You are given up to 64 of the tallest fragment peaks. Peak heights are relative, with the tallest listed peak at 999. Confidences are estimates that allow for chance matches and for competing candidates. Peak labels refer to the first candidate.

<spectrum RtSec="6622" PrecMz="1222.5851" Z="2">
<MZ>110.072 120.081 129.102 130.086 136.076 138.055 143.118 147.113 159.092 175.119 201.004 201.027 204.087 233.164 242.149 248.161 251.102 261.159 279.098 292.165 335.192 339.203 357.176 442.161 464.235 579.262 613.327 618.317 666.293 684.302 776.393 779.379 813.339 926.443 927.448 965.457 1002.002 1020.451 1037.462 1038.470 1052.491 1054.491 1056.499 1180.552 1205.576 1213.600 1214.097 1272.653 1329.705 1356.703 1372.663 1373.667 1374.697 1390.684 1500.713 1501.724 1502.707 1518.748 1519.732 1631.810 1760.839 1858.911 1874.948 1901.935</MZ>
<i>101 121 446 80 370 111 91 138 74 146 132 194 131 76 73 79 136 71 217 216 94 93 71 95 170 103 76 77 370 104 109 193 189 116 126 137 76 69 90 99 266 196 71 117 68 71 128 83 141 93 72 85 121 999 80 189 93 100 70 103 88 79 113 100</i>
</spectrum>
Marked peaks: 129.10 y1-H2O; 130.09 y1-NH3; 136.08 Imm-Y; 147.11 y1; 159.09 Imm-W; 242.15 LQ internal; 248.16 y2; 251.10 a2; 279.10 b2; 292.17 YK internal; 335.19 y3; 339.20 LQP internal; 357.18 NEL internal; 442.16 b3; 464.24 y4; 579.26 y5; 666.29 y6; 684.30 b5; 779.38 y7; 813.34 b6; 965.46 y8; 1002.00 y17^2; 1037.46 b8-NH3; 1038.47 b8-NH3 iso1; 1052.49 y9; 1054.49 b8; 1180.55 y10; 1372.66 y12-H2O; 1373.67 y12-NH3; 1390.68 y12; 1501.72 y13-NH3; 1518.75 y13; 1631.81 y14
First choice: DYYKNELQPLQSWLSDESTK
Match confidence: almost certain
Calculated monoisotopic mass: 2443.1543 Da
Error: +0.5 ppm
Intensity explained: 65%
Cleavages seen: 16 of 19
Source protein: Uncharacterized protein (GEV33_013483, A0A8J6H768)
Protein positions: 206-225
Organism: Tenebrio molitor
Precursor neutral mass: 2443.156 Da

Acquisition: organism=Tenebrio molitor. Sample conditions: material: ovary; time: 1 days post-eclosion. Proteolysis: trypsin. MS/MS on Q Exactive HF, fragmentation by HCD.